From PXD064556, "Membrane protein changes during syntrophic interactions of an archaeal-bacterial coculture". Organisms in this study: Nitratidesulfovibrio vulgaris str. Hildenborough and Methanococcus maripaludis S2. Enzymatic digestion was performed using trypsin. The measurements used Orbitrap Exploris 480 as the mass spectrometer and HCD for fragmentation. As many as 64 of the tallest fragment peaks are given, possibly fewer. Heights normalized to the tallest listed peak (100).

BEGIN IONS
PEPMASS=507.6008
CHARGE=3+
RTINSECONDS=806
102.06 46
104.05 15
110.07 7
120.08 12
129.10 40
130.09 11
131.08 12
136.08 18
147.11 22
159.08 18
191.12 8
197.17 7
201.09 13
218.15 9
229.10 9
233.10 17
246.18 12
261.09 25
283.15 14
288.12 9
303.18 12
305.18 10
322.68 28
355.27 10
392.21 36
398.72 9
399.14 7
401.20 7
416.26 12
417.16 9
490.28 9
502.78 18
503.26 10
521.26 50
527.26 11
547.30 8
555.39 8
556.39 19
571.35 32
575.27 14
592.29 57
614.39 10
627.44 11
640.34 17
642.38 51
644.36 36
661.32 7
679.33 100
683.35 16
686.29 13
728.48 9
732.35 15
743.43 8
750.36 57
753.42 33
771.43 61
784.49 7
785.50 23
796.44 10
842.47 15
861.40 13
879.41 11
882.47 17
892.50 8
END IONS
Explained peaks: 147.11 y1, 218.15 y2, 305.18 y3, 392.21 y4, 521.26 y5, 592.29 y6, 679.33 y7, 750.36 y8, 879.41 y9, 355.27 b3, 571.35 b5, 642.38 b6, 771.43 b7, 842.47 b8, 129.10 y1-H2O, 130.09 y1-NH3, 575.27 y6-NH3, 661.32 y7-H2O, 732.35 y8-H2O, 861.40 y9-H2O, 614.39 a6, 743.43 a7, 131.08 AS-CO internal, 159.08 AS internal, 201.09 EA internal, 288.12 SEA internal, 401.20 ISEA internal, 102.06 imm E
Potential peptides: {"KIISEAEASAESSAK": "99%"}
Elemental formula: C63H109N17O26
Theoretical neutral mass: 1519.7730 Da
Mass error: +5.0 ppm
Bonds covered: 11 of 14
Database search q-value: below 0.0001
Protein match: A1A0 ATPase, subunit H (atpH, Q6LYF3)
Position in protein: 41-55
Neutral mass: 1519.781 Da
Order taken from the database: K1-I3, S4-E5
Another precursor seems to contribute: MELINEHK (2+), giving 261.09 b2, 527.26 y4, 640.34 y5, 753.42 y6, 882.47 y7